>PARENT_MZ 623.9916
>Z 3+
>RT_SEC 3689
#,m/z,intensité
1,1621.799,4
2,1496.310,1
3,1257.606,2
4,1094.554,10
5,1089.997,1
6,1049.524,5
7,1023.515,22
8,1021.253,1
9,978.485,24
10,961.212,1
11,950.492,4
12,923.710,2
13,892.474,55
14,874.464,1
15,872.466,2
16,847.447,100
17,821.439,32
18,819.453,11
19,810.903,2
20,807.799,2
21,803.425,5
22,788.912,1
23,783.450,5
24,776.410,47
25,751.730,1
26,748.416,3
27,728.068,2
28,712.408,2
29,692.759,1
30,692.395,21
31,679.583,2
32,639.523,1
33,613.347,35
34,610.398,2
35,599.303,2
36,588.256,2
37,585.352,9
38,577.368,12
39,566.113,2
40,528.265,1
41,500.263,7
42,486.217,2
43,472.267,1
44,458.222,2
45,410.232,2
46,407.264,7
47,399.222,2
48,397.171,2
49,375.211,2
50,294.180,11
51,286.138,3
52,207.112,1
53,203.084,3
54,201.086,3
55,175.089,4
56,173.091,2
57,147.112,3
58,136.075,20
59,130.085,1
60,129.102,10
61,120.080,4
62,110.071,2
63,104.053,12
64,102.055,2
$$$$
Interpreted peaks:
102.055	imm. E
104.053	imm. M
120.080	imm. F
129.102	y1-H2O
130.085	y1-NH3
136.075	imm. Y
147.112	y1
173.091	AE-CO internal
175.089	AM-CO internal
201.086	AE internal
203.084	AM internal
286.138	DGL internal
294.180	y2
399.222	DGLL internal
407.264	y3
472.267	a4
500.263	b4
577.368	y5
585.352	a5
613.347	b5
692.395	y6
712.408	b6-CH4SO
748.416	a6
776.410	b6
783.450	b7-CH4SO
803.425	y7-H2O
819.453	a7
821.439	y7
847.447	b7
874.464	y8-H2O
892.474	y8
950.492	a8
978.485	b8
1023.515	y9
1049.524	b9
1094.554	y10
1257.606	y11
Putative peptide: M[Oxidation]PRVIYAMAEDGLLFK
Confidence: confident, 99%
Modifications: oxidation on M1 | Error: +0.1 ppm | Share of listed intensity explained: 91% | Cleavages seen: 11 of 15 | Stretches of unproven order: M1-V4, G12-L13

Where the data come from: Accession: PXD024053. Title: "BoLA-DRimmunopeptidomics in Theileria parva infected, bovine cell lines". Origin (species): Bos taurus. Cell lysis, BoLA-I depletion then BoLA-DR immunoaffinity capture (ILA-21), acid elution, RP-HPLC fractionation with odd/even pooling; nanoLC-MS/MS on PepMap C18, HCD top20 on Orbitrap Fusion Lumos or Q Exactive HF-X. The peptides under study were measured in the absence of a protease digestion step.